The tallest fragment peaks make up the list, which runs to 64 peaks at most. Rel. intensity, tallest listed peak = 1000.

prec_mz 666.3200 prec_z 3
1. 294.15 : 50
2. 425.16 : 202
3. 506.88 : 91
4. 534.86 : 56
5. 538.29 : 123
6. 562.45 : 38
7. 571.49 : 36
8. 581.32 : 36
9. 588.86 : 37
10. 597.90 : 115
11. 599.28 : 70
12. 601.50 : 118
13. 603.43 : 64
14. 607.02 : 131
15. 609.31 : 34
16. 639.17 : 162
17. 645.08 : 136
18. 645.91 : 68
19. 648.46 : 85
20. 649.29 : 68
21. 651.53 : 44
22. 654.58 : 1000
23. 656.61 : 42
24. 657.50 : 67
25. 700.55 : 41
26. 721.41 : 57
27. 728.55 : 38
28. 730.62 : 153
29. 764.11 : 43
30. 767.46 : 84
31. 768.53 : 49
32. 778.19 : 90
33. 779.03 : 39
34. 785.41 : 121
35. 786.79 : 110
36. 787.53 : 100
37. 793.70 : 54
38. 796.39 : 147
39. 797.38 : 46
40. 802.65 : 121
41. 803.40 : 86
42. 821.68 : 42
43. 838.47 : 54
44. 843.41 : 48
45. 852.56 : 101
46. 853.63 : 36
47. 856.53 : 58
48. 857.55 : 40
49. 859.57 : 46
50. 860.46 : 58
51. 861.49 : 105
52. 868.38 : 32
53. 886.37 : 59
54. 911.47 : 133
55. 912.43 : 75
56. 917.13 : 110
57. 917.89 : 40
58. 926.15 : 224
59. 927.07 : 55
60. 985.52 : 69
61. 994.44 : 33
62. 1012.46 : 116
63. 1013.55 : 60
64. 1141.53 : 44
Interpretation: EKLVESVAETDEELMM(ox)K
Certainty: likely
Competing matches: EKLVESVAETDEELM(ox)MK - unlikely
Positional isomers that this scan does not fully resolve.
Protein: Elongation factor G (fusA, Q18CF4)
Fragment annotation (best match):
mz,ion
294.15,y(2)
425.16,y(3)
538.29,y(4)
796.39,y(6)
911.47,y(7)
1012.46,y(8)
506.88,y(8)^2
1141.53,y(9)
607.02,y(10)^2
599.28,b(5)
785.41,b(7)
856.53,b(8)
985.52,b(9)
601.50,b(11)^2
730.62,b(13)^2
786.79,b(14)^2
852.56,b(15)^2
994.44,y(8)-H2O
597.90,y(10)-H2O^2
861.49,y(15)-H2O^2
581.32,b(5)-H2O
767.46,b(7)-H2O
838.47,b(8)-H2O
917.13,b(16)-H2O^2
797.38,y(6) M+1
857.55,b(8) M+1
912.43,y(7) M+1
1013.55,y(8) M+1

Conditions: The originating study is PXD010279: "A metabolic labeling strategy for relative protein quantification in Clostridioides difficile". Organism(s): Clostridioides difficile 630. The study establishes 15N metabolic labeling for relative protein quantification in Clostridioides difficile 630Δerm. Cytosolic proteomes of cells grown in complex medium (BHI) and two minimal media (CDMM, CDCM), harvested in late exponential and early stationary phase in biological triplicates, were spiked with a 15N-labelled heavy standard and compared with label-free quantification (NSAF, LFQ). For digestion, trypsin was used. Peptides were fragmented with CID and the spectra were recorded on LTQ Orbitrap Velos. The fragment scans are low resolution (about ±0.5 m/z).